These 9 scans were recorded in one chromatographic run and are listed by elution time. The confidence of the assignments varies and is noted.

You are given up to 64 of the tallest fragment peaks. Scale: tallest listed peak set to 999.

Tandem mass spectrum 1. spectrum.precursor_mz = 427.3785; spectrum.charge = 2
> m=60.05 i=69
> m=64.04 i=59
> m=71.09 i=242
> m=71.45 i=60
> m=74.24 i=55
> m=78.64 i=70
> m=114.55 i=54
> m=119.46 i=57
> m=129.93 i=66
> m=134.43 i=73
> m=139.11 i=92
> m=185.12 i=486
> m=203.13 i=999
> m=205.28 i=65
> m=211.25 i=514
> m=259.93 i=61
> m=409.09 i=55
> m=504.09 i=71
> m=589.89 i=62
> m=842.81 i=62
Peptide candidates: no peptide assigned
Precursor neutral mass: 852.742 Da

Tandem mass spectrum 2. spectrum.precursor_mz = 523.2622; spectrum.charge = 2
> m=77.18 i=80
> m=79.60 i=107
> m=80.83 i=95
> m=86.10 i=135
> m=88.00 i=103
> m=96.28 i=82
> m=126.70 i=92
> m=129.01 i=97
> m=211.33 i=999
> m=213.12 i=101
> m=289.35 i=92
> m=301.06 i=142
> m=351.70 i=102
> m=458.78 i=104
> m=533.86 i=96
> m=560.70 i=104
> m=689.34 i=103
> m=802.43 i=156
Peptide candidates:
#1 ENLDEAQVK [leaning, 80%]
Precursor neutral mass: 1044.510 Da
Marked peaks:
> m=77.18 i=80 (?)
> m=79.60 i=107 (?)
> m=80.83 i=95 (?)
> m=86.10 i=135 (imm. L/I)
> m=88.00 i=103 (?)
> m=96.28 i=82 (?)
> m=126.70 i=92 (?)
> m=129.01 i=97 (?)
> m=211.33 i=999 (?)
> m=213.12 i=101 (?)
> m=289.35 i=92 (?)
> m=301.06 i=142 (?)
> m=351.70 i=102 (?)
> m=458.78 i=104 (?)
> m=533.86 i=96 (?)
> m=560.70 i=104 (?)
> m=689.34 i=103 (y6)
> m=802.43 i=156 (y7)

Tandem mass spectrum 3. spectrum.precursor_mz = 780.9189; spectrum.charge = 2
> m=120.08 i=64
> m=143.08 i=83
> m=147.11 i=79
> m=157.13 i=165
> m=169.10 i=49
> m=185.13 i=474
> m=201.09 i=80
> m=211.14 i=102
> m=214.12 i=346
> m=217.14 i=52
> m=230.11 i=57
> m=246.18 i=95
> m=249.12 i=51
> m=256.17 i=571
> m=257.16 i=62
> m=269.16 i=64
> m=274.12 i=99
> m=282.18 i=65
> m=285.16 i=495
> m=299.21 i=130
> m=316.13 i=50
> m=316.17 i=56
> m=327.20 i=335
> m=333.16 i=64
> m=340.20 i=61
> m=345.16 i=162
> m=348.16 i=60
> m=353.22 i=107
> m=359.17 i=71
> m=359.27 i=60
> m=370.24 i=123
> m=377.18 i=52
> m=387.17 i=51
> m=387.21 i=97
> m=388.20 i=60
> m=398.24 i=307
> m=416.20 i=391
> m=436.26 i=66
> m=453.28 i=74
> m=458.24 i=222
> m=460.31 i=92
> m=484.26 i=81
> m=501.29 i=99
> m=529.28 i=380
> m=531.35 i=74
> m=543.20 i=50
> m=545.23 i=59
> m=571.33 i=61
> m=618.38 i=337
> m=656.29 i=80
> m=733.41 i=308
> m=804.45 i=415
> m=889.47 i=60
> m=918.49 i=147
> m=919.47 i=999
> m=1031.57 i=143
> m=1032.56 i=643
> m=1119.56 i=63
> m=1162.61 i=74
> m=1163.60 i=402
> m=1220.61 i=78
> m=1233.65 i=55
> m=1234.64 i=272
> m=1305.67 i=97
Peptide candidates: unassigned
Precursor neutral mass: 1559.823 Da

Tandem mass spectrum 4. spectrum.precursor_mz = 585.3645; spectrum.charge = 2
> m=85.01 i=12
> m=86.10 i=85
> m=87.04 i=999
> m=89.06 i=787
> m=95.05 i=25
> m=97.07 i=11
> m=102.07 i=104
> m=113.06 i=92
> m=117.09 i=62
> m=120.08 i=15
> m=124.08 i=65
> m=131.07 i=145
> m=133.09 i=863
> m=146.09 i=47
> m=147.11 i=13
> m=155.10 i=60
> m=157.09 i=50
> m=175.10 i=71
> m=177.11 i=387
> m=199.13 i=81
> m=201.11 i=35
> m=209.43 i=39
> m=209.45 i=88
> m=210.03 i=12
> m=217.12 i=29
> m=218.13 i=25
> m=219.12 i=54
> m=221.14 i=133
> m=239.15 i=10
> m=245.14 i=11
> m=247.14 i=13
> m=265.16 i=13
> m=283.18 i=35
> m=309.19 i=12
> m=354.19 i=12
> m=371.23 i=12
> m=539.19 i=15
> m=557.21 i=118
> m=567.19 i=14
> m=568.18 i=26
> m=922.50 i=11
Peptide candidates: no confident match
Precursor neutral mass: 1168.714 Da

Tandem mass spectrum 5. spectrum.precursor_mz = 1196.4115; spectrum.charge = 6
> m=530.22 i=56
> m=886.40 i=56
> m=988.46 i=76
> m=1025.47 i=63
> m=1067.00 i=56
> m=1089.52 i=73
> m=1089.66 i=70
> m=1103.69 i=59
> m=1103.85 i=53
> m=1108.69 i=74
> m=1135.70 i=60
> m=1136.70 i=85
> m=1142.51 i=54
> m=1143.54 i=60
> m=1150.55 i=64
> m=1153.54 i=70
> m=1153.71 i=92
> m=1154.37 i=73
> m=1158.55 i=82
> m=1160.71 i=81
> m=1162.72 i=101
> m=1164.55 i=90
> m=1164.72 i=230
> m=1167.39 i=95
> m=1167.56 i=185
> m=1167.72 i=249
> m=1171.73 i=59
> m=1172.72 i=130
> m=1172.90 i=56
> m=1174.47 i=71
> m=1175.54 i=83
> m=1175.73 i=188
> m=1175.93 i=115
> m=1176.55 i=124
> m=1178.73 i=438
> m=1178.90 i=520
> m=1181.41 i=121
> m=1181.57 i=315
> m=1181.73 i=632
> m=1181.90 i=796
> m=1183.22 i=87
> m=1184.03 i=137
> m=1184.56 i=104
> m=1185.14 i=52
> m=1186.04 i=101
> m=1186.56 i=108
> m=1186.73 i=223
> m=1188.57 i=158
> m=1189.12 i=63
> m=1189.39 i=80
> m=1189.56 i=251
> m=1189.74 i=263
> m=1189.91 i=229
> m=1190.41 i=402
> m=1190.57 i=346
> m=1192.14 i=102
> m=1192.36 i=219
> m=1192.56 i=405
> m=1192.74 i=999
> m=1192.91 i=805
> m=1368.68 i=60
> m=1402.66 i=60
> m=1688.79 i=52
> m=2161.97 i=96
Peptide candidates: unidentified
Precursor neutral mass: 7172.425 Da

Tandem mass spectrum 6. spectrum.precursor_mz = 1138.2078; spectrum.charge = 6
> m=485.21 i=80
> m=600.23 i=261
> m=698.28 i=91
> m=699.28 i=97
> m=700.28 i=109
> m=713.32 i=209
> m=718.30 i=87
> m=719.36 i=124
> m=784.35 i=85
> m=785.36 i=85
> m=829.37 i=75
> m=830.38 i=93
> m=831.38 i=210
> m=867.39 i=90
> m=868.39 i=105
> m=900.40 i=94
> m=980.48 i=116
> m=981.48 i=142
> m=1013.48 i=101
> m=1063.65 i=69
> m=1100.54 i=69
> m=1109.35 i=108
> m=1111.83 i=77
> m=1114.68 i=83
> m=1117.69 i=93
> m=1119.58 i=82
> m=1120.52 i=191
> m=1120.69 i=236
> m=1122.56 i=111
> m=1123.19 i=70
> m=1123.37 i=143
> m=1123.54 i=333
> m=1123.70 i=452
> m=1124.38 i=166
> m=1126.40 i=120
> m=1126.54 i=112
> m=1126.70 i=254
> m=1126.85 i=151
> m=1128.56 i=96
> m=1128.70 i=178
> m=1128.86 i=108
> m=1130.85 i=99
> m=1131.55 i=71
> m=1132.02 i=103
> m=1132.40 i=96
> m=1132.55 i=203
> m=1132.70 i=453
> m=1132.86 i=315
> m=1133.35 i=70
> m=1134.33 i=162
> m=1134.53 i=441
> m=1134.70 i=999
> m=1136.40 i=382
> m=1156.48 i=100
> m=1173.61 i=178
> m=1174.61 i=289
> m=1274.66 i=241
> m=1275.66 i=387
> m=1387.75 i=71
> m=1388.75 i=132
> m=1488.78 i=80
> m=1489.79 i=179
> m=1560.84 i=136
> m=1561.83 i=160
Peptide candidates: no peptide assigned
Precursor neutral mass: 6823.203 Da

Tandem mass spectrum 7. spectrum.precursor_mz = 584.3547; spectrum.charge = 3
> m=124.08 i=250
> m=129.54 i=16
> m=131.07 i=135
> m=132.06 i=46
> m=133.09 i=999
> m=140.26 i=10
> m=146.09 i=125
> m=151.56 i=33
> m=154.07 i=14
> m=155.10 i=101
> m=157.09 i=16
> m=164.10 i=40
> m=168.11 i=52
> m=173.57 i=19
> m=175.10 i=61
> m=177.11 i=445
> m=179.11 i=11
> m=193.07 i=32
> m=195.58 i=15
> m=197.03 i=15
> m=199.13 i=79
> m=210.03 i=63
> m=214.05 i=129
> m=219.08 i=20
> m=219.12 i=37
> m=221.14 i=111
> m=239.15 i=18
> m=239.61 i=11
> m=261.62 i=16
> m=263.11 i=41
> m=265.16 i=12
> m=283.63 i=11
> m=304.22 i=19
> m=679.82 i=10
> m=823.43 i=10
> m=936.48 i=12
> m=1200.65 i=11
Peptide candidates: no peptide assigned
Precursor neutral mass: 1750.042 Da

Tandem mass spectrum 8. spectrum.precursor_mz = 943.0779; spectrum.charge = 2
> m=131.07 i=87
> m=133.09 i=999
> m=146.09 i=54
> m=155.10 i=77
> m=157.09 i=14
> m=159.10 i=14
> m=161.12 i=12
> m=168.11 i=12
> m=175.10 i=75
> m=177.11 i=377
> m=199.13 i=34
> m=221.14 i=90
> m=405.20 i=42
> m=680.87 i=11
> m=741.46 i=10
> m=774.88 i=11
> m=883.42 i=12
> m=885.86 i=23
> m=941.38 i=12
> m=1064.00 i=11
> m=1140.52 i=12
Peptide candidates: unassigned
Precursor neutral mass: 1884.141 Da

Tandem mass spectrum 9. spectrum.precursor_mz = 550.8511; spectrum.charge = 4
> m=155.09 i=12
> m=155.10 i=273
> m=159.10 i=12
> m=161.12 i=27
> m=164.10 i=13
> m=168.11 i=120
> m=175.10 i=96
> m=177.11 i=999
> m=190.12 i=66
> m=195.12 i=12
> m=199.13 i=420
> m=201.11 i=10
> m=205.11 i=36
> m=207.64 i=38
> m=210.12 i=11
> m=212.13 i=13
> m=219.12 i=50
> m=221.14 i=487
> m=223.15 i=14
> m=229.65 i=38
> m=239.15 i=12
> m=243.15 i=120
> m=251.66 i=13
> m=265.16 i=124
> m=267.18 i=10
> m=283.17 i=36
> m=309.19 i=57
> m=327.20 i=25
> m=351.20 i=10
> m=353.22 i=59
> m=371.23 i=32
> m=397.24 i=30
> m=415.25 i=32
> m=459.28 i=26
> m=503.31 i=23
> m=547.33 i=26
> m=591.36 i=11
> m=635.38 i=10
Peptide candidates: no confident match
Precursor neutral mass: 2199.375 Da

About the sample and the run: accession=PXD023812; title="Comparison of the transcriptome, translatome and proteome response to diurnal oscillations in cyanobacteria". Source organism: Synechocystis sp. PCC 6803 substr. GT-I. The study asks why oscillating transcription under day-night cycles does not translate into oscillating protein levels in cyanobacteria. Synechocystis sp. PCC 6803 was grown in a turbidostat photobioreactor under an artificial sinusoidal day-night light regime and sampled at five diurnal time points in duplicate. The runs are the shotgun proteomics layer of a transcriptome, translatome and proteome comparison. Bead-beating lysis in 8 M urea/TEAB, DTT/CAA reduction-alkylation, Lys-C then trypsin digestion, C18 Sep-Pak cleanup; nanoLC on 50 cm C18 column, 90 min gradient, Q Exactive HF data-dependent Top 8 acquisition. The enzyme used for digestion was trypsin. MS instrument: Q Exactive HF | fragmentation: HCD.